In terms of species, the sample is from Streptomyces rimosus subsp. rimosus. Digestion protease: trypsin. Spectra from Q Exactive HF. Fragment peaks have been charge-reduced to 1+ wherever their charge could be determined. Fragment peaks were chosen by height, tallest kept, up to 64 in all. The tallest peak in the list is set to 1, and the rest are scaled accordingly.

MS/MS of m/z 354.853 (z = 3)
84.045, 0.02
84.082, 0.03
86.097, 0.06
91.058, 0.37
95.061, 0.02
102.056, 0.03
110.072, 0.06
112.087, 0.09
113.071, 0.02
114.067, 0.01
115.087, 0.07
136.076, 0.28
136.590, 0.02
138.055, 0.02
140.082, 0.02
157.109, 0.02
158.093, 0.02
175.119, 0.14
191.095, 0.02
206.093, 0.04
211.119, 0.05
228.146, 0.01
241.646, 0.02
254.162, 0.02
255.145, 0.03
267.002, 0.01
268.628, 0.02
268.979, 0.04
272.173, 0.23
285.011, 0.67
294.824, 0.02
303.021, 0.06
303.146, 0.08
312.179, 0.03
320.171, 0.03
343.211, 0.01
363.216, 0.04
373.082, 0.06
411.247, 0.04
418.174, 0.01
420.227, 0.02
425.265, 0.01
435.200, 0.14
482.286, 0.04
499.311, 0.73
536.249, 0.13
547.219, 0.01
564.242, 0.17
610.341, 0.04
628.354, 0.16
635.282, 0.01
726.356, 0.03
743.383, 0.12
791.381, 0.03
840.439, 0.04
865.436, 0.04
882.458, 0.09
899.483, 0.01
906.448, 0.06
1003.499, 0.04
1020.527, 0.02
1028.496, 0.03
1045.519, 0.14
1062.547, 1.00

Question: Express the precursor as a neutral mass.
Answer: 1061.537 Da, which is the difference m/z − 1.00728 multiplied by 3.

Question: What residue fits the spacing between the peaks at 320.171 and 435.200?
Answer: A gap of 115.029 fits aspartate (D), residue mass 115.027.

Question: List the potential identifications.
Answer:
1. YRDEARPR: 0.99

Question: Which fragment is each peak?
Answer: 84.045 Imm-E-H2O | 102.056 Imm-E | 112.087 Imm-R-NH3 | 136.076 Imm-Y | 136.590 y2 2+ | 157.109 y1-H2O | 158.093 y1-NH3 | 175.119 y1 | 228.146 internal AR | 241.646 y4-NH3 2+ | 254.162 y2-H2O | 255.145 y2-NH3 | 272.173 y2 | 303.146 b2-NH3 | 320.171 b2 | 411.247 y3-NH3 | 418.174 b3-NH3 | 435.200 b3 | 482.286 y4-NH3 | 499.311 y4 | 536.249 a4 | 547.219 b4-NH3 | 564.242 b4 | 610.341 y5-H2O | 628.354 y5 | 635.282 b5 | 726.356 y6-NH3 | 743.383 y6 | 791.381 b6 | 882.458 y7-NH3 | 899.483 y7 | 1062.547 prec

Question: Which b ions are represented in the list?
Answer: b2, b3, b4, b5 and b6.

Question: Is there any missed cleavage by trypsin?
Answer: Missed after R2; count 1.